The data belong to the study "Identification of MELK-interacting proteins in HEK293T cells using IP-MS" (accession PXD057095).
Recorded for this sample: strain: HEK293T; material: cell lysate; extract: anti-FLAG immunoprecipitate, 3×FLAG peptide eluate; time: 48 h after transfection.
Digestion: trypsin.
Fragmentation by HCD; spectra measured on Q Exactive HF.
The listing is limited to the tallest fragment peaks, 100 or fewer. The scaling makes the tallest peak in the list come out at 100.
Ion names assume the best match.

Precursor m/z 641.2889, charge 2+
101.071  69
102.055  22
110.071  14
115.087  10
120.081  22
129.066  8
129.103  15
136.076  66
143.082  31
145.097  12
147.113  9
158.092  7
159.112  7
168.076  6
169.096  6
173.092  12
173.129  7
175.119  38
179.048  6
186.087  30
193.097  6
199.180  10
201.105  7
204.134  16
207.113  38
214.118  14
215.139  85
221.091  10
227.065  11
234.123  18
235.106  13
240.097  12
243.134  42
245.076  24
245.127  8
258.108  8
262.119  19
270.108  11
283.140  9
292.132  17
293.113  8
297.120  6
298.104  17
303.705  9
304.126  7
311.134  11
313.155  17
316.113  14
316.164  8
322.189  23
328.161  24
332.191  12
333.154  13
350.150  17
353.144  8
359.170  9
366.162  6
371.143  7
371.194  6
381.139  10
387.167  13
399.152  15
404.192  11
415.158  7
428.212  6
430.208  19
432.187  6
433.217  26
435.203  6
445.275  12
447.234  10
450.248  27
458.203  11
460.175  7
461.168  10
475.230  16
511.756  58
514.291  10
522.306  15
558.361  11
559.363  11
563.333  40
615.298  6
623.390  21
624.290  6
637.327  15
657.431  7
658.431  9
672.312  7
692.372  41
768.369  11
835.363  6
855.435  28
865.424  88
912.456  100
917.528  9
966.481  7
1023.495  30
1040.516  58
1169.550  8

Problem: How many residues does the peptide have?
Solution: Residue count: 11.

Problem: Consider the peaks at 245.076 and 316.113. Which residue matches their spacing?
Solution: Difference 71.037, in line with alanine (A) (residue mass 71.037).

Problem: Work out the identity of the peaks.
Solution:
865.42  y7
136.08  imm Y
175.12  y1
433.22  y7++
245.08  b2
102.06  a1
298.10  b3-H2O
475.23  y8-NH3++
637.33  y5
399.15  b4-H2O
522.31  y4
316.11  b3
768.37  y6
227.07  b2-H2O
966.48  y8
158.09  y1-NH3

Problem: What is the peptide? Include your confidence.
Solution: EDATPMDAYLR (prob. 0.90)

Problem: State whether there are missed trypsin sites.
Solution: No, none.

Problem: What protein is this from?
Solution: OTU domain-containing protein 4 (OTUD4, Q01804), residues 20 to 30.

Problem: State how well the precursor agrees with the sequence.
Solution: The error is -5.8 ppm relative to the theoretical m/z of 641.2926.

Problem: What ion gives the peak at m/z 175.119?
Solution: Peak at m/z 175.119, assigned y1: the last residue (R), charge 1+.